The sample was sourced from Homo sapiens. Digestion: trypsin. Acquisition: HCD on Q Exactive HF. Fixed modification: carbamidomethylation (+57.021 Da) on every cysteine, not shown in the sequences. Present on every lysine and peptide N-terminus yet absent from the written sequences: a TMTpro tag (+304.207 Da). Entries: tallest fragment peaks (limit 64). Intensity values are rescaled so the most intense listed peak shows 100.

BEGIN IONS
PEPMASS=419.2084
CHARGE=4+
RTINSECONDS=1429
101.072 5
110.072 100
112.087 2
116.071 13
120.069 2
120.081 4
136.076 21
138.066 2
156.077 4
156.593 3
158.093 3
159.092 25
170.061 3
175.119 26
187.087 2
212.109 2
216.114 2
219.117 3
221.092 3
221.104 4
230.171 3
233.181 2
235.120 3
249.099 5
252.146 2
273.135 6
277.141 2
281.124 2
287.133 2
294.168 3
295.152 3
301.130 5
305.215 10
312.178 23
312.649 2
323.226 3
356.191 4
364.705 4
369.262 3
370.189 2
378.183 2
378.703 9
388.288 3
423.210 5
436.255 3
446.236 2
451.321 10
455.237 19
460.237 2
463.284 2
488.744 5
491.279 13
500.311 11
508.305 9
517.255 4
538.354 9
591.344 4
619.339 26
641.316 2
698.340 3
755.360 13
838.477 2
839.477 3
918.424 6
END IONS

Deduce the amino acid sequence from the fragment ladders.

The precursor is at m/z 419.2084, its charge is 4+, and its neutral mass is 1672.804 Da.

The y ions, taken from the C-terminus, build up from water plus a proton (19.018):
y1 175.119: +156.101 = R
y2 312.178: +137.059 = H
y3 455.237: +143.059 = E(+14.02)
y4 641.316: +186.079 = W
y5 698.340: +57.024 = G
y6 755.360: +57.020 = G
y7 918.424: +163.064 = Y
From the final y ion to the full peptide (MH+): 755.39 = a stretch that the mass alone does not identify

Take a proton (1.007) as the start and read the b series from the N-terminus:
b? 491.279: +490.272 = a gap, perhaps W, or A + D, or E + G, after taking off the terminal +304.21
b? 619.339: +128.060 = Q

Joining the ladders at b 619.339 and y 918.424: 137.06 = H

What the steps support is (490.272 Da)QHYGGWE(me)HR; they leave the rest open.

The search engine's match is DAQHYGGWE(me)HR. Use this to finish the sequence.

490.272 Da is (tmtpro)-DA, whose residues add up to 490.271.
Peptide mass: 1672.803 Da (calculated).

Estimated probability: 90%
Fragment matches:
101.072: Imm-Q
110.072: Imm-H
112.087: Imm-R-NH3
136.076: Imm-Y
156.593: y2(2+)
158.093: y1-NH3
159.092: Imm-W
175.119: y1
219.117: y3-H2O(2+)
221.092: int. YG
273.135: int. HY-CO
281.124: int. E(me)H
294.168: y2-H2O
295.152: y2-NH3
301.130: int. HY
305.215: cleaved tag
312.178: y2
312.649: y4-NH3(2+)
370.189: b4-NH3(2+)
378.183: y6(2+)
378.703: b4(2+)
455.237: y3
460.237: b5(2+)
463.284: a2
488.744: b6(2+)
491.279: b2
517.255: b7(2+)
591.344: a3
619.339: b3
641.316: y4
698.340: y5
755.360: y6
918.424: y7